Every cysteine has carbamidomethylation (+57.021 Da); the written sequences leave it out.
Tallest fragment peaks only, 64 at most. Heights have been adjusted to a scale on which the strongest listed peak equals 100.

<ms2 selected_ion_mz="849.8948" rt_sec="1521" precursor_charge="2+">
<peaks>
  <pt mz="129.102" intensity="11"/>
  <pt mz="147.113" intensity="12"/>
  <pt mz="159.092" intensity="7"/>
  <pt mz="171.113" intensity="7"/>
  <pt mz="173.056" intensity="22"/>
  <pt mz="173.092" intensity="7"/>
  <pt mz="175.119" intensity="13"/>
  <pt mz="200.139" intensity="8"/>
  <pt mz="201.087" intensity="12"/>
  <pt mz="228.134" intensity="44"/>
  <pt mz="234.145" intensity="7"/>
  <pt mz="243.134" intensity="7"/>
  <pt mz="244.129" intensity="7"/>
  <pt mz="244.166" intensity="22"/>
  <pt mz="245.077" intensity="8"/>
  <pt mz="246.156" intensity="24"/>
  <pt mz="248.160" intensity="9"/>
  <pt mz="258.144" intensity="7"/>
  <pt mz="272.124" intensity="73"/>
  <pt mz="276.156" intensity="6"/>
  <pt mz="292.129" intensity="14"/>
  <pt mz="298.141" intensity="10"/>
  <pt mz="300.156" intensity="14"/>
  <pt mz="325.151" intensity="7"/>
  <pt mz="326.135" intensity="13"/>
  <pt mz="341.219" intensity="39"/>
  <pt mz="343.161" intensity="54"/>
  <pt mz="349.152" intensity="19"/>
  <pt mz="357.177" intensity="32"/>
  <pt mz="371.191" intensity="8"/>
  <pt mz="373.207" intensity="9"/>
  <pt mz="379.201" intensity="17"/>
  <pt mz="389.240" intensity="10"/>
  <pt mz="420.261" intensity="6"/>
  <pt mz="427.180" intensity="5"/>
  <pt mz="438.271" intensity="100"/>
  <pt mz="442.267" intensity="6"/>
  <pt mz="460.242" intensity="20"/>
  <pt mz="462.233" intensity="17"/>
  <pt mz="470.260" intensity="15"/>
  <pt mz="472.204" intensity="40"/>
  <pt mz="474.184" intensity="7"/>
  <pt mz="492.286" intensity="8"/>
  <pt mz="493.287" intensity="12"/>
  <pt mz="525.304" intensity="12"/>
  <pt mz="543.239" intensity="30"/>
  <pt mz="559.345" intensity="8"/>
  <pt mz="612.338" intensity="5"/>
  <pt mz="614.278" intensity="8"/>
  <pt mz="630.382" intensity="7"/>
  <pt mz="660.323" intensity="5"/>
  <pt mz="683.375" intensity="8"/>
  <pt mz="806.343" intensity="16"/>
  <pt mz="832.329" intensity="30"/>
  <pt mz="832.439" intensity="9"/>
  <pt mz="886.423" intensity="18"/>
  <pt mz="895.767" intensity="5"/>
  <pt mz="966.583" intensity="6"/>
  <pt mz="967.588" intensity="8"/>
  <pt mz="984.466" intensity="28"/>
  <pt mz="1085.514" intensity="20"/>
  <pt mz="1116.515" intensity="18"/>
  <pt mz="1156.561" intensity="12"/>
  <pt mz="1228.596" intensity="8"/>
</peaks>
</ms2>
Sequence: [+43.0058]-EVAEAATGEDASSPPPK (prob. 0.99)
Modifications: carbamylation on the N-terminus
Precursor error: +0.4 ppm
Explained intensity: 55%
Source protein: Synaptic vesicle membrane protein VAT-1 homolog (VAT1, Q99536)
Location: 6-22
Organism: Homo sapiens
Fragment matches: y1-H2O = 129.102 | y1 = 147.113 | int. VA = 171.113 | b1 = 173.056 | int. AT = 173.092 | int. AE = 201.087 | a2 = 244.129 | y2 = 244.166 | int. ED = 245.077 | b2 = 272.124 | int. VAE = 300.156 | b3-H2O = 325.151 | y3 = 341.219 | b3 = 343.161 | int. VAEA = 371.191 | int. SPPP = 379.201 | y4-H2O = 420.261 | y4 = 438.271 | b4 = 472.204 | y5 = 525.304 | b5 = 543.239 | y6 = 612.338 | b6 = 614.278 | y7 = 683.375 | y10 = 984.466 | y11 = 1085.514

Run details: Species of origin: Homo sapiens. Conditions of this sample: clinical group: histologically normal; time: adult; material: monocytes; extract: basic reversed-phase peptide fractionation; method: basic reversed-phase fractionation, LTQ Orbitrap Elite; fraction: 03. Protein cleavage by trypsin. Dissociation method: HCD.